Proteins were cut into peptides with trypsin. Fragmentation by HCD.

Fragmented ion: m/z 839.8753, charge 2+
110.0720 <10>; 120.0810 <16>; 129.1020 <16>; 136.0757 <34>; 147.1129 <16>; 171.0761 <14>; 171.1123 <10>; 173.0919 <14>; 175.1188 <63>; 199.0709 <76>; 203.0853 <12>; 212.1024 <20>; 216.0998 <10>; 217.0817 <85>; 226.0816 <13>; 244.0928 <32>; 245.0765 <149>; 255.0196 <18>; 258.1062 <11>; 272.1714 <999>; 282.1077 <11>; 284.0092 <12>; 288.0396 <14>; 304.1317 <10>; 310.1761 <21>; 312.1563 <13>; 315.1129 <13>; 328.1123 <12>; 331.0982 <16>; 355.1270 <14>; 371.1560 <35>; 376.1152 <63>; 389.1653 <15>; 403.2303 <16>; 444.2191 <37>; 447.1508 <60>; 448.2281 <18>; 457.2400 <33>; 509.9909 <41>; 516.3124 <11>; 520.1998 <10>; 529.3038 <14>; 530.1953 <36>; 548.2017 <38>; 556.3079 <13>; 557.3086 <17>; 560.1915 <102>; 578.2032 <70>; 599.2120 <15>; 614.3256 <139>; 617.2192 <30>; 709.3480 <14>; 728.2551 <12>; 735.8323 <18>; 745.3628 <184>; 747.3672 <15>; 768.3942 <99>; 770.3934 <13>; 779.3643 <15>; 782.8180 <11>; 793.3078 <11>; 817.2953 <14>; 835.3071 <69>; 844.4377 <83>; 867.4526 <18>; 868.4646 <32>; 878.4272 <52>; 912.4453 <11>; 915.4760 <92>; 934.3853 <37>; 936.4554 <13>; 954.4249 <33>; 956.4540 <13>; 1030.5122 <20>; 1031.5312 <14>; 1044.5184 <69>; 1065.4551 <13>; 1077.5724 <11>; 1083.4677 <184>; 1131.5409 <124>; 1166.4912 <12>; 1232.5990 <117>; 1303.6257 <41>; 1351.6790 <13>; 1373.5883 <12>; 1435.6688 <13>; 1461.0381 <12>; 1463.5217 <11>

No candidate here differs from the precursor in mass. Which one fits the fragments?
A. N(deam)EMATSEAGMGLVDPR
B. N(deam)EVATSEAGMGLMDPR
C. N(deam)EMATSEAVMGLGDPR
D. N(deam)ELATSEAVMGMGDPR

Answer: C

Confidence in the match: confident
Peak identities: [(272.1714, "y2"), (745.3628, "y7"), (245.0765, "b2"), (614.3256, "y6"), (1131.5409, "y11"), (1232.5990, "y12"), (915.4760, "y9"), (217.0817, "a2"), (844.4377, "y8"), (1044.5184, "y10"), (835.3071, "b8"), (175.1188, "y1"), (376.1152, "b3"), (447.1508, "b4"), (1303.6257, "y13"), (548.2017, "b5"), (444.2191, "y4"), (934.3853, "b9"), (530.1953, "b5-H2O"), (617.2192, "b6-H2O"), (557.3086, "y5"), (389.1653, "int. ATSE"), (173.0919, "int. AT"), (817.2953, "b8-H2O"), (203.0853, "int. MA"), (304.1317, "int. MAT"), (171.1123, "int. AV")]